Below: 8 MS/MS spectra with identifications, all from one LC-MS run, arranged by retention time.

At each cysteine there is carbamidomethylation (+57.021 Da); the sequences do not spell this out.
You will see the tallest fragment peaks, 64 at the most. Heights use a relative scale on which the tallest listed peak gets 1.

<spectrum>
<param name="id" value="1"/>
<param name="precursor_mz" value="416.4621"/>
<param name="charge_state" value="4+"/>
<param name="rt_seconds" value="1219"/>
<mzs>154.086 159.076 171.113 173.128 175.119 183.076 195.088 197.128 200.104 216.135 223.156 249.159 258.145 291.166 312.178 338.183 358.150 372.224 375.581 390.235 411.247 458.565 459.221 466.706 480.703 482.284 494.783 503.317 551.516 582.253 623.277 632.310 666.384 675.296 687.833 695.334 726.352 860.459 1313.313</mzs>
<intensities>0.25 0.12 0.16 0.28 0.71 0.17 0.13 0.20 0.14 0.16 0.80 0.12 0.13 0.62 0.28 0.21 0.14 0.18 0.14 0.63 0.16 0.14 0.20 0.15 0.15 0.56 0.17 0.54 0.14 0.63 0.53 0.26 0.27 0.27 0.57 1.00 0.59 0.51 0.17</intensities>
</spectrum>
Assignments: 291.166 is y3 | 390.235 is y4 | 503.317 is y5 | 666.384 is y6 | 860.459 is y8 | 494.783 is y9^2 | 632.310 is y11^2 | 216.135 is y2-H2O | 372.224 is y4-H2O | 687.833 is y12-NH3^2 | 173.128 is a2 | 358.150 is internal GHY
Proposed peptides: {"VTAQCDKGHYIVGSK": "98%"}
PTMs: only the fixed ones | Calculated monoisotopic mass: 1661.8195 Da | Error: -0.1 ppm | Explained intensity: 34% | Backbone bonds with an ion: 7 of 14

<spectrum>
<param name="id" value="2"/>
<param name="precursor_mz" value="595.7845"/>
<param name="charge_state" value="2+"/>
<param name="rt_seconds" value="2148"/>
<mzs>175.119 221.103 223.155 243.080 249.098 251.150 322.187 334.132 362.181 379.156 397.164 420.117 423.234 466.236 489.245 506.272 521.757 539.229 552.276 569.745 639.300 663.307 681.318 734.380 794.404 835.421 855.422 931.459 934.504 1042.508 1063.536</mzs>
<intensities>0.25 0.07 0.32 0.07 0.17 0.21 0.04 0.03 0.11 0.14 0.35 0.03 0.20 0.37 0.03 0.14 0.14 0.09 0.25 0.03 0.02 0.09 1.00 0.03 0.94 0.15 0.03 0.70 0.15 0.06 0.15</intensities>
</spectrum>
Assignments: 175.119 is y1 | 322.187 is y2 | 423.234 is y3 | 552.276 is y4 | 681.318 is y5 | 794.404 is y6 | 931.459 is y7 | 466.236 is y7^2 | 397.164 is b3 | 663.307 is y5-H2O | 243.080 is b2-NH3 | 379.156 is b3-H2O | 223.155 is internal HI-CO | 251.150 is internal HI
Proposed peptides: {"MQHIEETFR": "99%"}
PTMs: none | Calculated monoisotopic mass: 1189.5550 Da | Error: -0.5 ppm | Explained intensity: 78% | Backbone bonds with an ion: 7 of 8

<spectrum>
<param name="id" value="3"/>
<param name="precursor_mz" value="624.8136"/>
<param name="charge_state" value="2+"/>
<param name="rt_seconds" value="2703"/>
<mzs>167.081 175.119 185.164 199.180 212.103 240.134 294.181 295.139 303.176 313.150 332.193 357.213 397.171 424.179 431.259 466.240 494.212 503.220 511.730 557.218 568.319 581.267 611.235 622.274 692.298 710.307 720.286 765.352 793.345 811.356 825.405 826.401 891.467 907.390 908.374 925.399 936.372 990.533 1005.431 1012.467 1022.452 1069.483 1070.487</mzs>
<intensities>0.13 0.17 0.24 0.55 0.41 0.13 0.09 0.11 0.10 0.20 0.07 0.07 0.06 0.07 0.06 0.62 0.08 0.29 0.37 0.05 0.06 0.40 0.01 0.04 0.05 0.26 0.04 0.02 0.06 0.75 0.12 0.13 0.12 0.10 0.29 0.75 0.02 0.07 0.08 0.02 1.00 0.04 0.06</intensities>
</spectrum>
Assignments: 175.119 is y1 | 303.176 is y2 | 466.240 is y3 | 581.267 is y4 | 710.307 is y5 | 811.356 is y6 | 925.399 is y7 | 1022.452 is y8 | 511.730 is y8^2 | 692.298 is y5-H2O | 793.345 is y6-H2O | 907.390 is y7-H2O | 908.374 is y7-NH3 | 1005.431 is y8-NH3 | 503.220 is y8-NH3^2 | 199.180 is a2 | 212.103 is internal PN | 295.139 is internal PNT-H2O | 313.150 is internal PNT | 557.218 is internal PNTED | 720.286 is internal PNTEDY
Proposed peptides: {"LIPNTEDYQR": "99%"}
PTMs: none | Calculated monoisotopic mass: 1247.6146 Da | Error: -1.6 ppm | Explained intensity: 80% | Backbone bonds with an ion: 8 of 9
Another precursor seems to contribute: LVQPSQFGGEPCHVQGK (3+, m/z 623.31): 332.193 is y3 | 431.259 is y4 | 568.319 is y5 | 825.405 is y7

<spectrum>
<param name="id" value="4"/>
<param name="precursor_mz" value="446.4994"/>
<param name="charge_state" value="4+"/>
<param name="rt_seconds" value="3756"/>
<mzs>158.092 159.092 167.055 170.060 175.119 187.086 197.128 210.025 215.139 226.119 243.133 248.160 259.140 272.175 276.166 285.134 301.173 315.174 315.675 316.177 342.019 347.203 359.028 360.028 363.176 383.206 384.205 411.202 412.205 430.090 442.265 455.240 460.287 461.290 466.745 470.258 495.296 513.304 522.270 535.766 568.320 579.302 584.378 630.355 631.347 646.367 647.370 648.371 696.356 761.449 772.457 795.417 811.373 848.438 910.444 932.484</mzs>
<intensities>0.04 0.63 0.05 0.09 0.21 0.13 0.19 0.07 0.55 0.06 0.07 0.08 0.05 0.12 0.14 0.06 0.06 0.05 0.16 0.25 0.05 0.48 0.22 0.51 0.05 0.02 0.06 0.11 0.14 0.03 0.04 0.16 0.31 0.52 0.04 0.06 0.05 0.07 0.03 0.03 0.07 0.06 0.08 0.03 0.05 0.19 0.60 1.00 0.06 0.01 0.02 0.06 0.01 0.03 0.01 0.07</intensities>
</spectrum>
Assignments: 248.160 is y2 | 696.356 is y6 | 795.417 is y7 | 932.484 is y8 | 466.745 is y8^2 | 579.302 is y10^2 | 442.265 is b4 | 513.304 is b5 | 495.296 is b5-H2O
Proposed peptides: {"AKLEALPQHVSDFVTK": "90%"}
PTMs: none | Calculated monoisotopic mass: 1781.9676 Da | Error: +0.5 ppm | Explained intensity: 6% | Backbone bonds with an ion: 7 of 15
Another precursor seems to contribute: HFVALSTAGPLVK (3+, m/z 447.26): 285.134 is b2 | 384.205 is b3 | 455.240 is b4 | 568.320 is b5 | 584.378 is y6 | 772.457 is y8

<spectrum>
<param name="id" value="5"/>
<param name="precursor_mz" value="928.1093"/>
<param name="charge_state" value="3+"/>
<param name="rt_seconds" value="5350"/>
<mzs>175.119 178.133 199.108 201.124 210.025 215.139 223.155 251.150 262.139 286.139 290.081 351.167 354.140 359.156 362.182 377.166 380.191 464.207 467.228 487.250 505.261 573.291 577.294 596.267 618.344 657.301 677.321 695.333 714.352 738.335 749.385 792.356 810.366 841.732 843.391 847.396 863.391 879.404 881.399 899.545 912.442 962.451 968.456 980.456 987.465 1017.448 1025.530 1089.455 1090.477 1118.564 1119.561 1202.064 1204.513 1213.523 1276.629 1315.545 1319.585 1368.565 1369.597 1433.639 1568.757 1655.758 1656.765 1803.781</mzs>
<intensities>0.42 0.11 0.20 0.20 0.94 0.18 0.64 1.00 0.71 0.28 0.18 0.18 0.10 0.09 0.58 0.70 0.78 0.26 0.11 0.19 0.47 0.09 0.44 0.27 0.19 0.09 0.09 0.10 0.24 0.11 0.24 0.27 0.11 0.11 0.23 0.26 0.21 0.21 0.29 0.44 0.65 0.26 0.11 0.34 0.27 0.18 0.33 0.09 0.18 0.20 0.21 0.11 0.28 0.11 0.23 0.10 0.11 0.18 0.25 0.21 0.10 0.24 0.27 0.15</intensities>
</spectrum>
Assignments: 262.139 is y2 | 377.166 is y3 | 505.261 is y4 | 618.344 is y5 | 749.385 is y6 | 912.442 is y7 | 1025.530 is y8 | 1276.629 is y10 | 1568.757 is y12 | 1655.758 is y13 | 1202.064 is y20^2 | 847.396 is y21^3 | 380.191 is b3 | 467.228 is b4 | 596.267 is b5 | 695.333 is b6 | 810.366 is b7 | 881.399 is b8 | 980.456 is b9 | 879.404 is b15^2 | 1017.448 is b17^2 | 359.156 is y3-H2O | 487.250 is y4-H2O | 573.291 is y9-NH3^2 | 362.182 is b3-H2O | 677.321 is b6-H2O | 792.356 is b7-H2O | 863.391 is b8-H2O | 962.451 is b9-H2O | 215.139 is a2 | 223.155 is internal LH-CO | 251.150 is internal LH | 286.139 is internal VDA | 354.140 is internal HSE | 1656.765 is y13 13C
Proposed peptides: {"ELHSEVDAVFSYENHLYMIKDDK": "99%"}
PTMs: none | Calculated monoisotopic mass: 2781.2956 Da | Error: +3.8 ppm | Explained intensity: 62% | Backbone bonds with an ion: 18 of 22

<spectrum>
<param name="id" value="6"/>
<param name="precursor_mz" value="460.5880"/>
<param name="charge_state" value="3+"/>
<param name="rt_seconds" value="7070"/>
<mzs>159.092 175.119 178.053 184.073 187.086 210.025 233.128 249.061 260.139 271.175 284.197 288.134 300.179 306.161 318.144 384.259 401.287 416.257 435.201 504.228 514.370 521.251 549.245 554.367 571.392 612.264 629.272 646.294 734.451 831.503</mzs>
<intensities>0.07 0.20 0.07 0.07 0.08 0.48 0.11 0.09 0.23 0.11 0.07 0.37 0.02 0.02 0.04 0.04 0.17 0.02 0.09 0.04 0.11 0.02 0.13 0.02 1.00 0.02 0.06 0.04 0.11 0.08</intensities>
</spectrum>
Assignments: 175.119 is y1 | 401.287 is y3 | 514.370 is y4 | 571.392 is y5 | 734.451 is y6 | 831.503 is y7 | 416.257 is y7^2 | 288.134 is b2 | 435.201 is b3 | 549.245 is b4 | 646.294 is b5 | 271.175 is y2-NH3 | 384.259 is y3-NH3 | 554.367 is y5-NH3 | 629.272 is b5-NH3 | 260.139 is a2 | 521.251 is a4 | 284.197 is internal GLI | 318.144 is internal PYG | 159.092 is imm W
Proposed peptides: {"TWFNPYGLIIR": "99%"}
PTMs: none | Calculated monoisotopic mass: 1378.7398 Da | Error: +1.7 ppm | Explained intensity: 75% | Backbone bonds with an ion: 8 of 10

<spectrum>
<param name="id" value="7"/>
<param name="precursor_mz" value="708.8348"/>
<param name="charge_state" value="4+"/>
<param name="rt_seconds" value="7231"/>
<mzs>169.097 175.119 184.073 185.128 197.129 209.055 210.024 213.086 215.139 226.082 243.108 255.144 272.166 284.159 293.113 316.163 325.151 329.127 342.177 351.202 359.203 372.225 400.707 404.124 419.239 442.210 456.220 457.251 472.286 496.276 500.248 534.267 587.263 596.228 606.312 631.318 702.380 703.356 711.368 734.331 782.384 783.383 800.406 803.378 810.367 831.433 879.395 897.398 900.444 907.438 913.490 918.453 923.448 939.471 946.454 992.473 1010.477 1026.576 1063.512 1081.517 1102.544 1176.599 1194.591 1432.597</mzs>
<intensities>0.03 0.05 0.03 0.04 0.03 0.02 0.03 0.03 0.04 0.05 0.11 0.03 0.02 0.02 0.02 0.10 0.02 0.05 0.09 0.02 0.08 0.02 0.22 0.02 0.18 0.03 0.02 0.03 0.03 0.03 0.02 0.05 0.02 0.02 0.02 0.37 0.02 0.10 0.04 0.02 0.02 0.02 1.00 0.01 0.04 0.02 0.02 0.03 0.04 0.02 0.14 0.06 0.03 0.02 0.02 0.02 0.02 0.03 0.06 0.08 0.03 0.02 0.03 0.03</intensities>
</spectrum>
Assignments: 175.119 is y1 | 419.239 is y3 | 534.267 is y4 | 631.318 is y5 | 316.163 is y5^2 | 831.433 is y7 | 946.454 is y8 | 243.108 is b2 | 342.177 is b3 | 456.220 is b4 | 587.263 is b5 | 255.144 is y2-NH3 | 226.082 is b2-NH3 | 325.151 is b3-NH3
Proposed peptides: {"NQVNMDIDDTHLTFEIDSIPDFPR": "90%"}
PTMs: none | Calculated monoisotopic mass: 2831.3072 Da | Error: +1.0 ppm | Explained intensity: 29% | Backbone bonds with an ion: 10 of 23

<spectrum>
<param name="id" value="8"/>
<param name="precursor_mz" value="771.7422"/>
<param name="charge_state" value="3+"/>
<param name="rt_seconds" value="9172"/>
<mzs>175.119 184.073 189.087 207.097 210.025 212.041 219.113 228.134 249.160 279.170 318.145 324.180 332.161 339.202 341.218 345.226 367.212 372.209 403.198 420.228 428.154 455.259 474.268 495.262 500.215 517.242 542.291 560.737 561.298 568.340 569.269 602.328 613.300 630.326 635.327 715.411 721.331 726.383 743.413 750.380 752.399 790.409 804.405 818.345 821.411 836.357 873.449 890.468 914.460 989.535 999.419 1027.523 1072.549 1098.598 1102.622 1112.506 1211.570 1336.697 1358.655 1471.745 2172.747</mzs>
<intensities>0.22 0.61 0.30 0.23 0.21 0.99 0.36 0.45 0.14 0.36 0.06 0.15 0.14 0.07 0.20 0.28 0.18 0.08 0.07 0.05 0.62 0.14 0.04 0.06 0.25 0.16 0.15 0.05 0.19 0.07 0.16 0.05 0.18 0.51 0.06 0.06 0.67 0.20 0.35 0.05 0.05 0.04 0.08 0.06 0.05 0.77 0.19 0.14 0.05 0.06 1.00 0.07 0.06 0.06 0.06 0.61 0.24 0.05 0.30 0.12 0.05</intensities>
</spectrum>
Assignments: 175.119 is y1 | 345.226 is y3 | 474.268 is y4 | 561.298 is y5 | 721.331 is y6 | 836.357 is y7 | 999.419 is y8 | 500.215 is y8^2 | 1112.506 is y9 | 1211.570 is y10 | 1358.655 is y11 | 1102.622 is b10 | 818.345 is y7-H2O | 332.161 is internal PYA | 341.218 is internal NLL | 403.198 is internal PYAA | 517.242 is internal PYAAN | 630.326 is internal PYAANL
Proposed peptides: {"IVPYAANLLFVLYDCSEGLR": "90%"}
PTMs: only the fixed ones | Calculated monoisotopic mass: 2312.1875 Da | Error: +7.5 ppm | Explained intensity: 44% | Backbone bonds with an ion: 10 of 19

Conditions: Material from Salmo salar was analysed. Recorded for this sample: material: blood plasma. Proteolytic enzyme: trypsin. These spectra were measured on Q Exactive.